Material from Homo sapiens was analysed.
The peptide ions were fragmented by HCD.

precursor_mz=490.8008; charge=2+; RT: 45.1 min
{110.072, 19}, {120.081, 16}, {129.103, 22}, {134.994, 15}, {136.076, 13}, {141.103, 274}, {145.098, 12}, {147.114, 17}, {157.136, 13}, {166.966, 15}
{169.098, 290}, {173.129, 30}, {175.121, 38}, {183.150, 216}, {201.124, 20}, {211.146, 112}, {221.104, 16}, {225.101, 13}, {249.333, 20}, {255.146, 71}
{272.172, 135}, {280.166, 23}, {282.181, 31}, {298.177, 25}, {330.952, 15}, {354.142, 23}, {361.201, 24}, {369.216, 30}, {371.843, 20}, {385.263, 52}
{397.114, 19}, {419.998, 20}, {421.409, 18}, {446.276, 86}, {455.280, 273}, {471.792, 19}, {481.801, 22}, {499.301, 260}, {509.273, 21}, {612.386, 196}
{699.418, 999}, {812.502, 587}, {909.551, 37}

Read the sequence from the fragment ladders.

With a charge of 2+, the precursor at m/z 490.8008 amounts to 979.587 Da as a neutral molecule.

The y ions, taken from the C-terminus, build up from water plus a proton (19.018):
y1 175.121: +156.103 = R
y2 272.172: +97.051 = P
y3 385.263: +113.091 = L/I
y4 499.301: +114.038 = N
y5 612.386: +113.085 = L/I
y6 699.418: +87.032 = S
y7 812.502: +113.084 = L/I
y8 909.551: +97.049 = P
Whole peptide (MH+) minus the last y ion: 71.04 = A

b ladder (N-terminus first), start = proton (1.007):
b2 169.098: +168.091 = maybe A + P; order not shown
b3 282.181: +113.083 = L/I
b4 369.216: +87.035 = S

It matches APLSINIPR, which is 979.581 Da by calculation. The mass differences alone cannot distinguish L from I.

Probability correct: 99%
Peak annotations:
y6 699.418
y7 812.502
b2 169.098
a2 141.103
y8^2 455.280
y4 499.301
internal PL-CO 183.150
y5 612.386
y2 272.172
internal PL 211.146
y8-H2O^2 446.276
y2-NH3 255.146
y3 385.263
y1 175.121
y8 909.551
b3 282.181
internal LS-CO 173.129
b4 369.216
internal PLS 298.177
internal PLS-H2O 280.166
precursor-H2O^2 481.801
internal LS 201.124